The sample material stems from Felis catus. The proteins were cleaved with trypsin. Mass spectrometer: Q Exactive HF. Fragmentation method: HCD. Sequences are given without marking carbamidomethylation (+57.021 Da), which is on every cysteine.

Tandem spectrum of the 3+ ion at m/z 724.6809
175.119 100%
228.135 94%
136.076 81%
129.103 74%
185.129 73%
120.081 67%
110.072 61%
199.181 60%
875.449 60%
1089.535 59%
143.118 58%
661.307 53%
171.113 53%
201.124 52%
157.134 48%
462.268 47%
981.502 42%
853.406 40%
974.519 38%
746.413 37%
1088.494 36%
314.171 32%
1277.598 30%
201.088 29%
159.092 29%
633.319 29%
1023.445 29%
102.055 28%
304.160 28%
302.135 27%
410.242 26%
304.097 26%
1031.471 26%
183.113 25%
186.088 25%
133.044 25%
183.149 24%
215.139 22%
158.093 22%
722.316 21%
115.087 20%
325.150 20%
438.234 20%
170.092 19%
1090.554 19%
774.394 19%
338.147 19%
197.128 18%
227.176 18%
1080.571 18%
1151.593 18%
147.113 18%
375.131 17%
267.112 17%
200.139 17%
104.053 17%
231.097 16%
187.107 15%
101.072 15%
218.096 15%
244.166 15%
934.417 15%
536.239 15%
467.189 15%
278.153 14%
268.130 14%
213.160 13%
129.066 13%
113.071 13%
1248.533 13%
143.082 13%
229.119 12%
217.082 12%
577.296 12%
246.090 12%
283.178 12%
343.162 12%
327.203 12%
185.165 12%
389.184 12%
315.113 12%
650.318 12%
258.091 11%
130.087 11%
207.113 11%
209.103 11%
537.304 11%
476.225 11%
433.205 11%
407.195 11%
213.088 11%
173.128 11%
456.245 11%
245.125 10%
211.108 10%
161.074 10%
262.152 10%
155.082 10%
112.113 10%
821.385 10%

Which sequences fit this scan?
1. EVGGIVLANACGPCIGQWDR, 99%

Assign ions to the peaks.
immonium Q = 101.072, a(1) = 102.055, immonium C(cam) = 133.044, y(1)-NH3 = 158.093, immonium W = 159.092, y(1) = 175.119, a(2) = 201.124, b(2)-H2O = 211.108, internal GGI = 228.135, b(2) = 229.119, b(3)-H2O = 268.130, internal CGP = 315.113, b(4)-H2O = 325.150, internal VGGI = 327.203, b(4) = 343.162, b(5)-H2O = 438.234, b(5) = 456.245, y(3) = 476.225, y(9)-NH3^2 = 536.239, b(6)-H2O = 537.304, y(5) = 661.307, y(6) = 774.394, y(7) = 934.417, y(8) = 1031.471, y(9) = 1088.494, y(10) = 1248.533
Looks chimeric with: LAEISDVWEEMK (2+), giving y(1) = 147.113, b(2) = 185.129, y(2) = 278.153, b(3) = 314.171, y(3) = 407.195, y(5) = 722.316, y(6) = 821.385, y(8) = 1023.445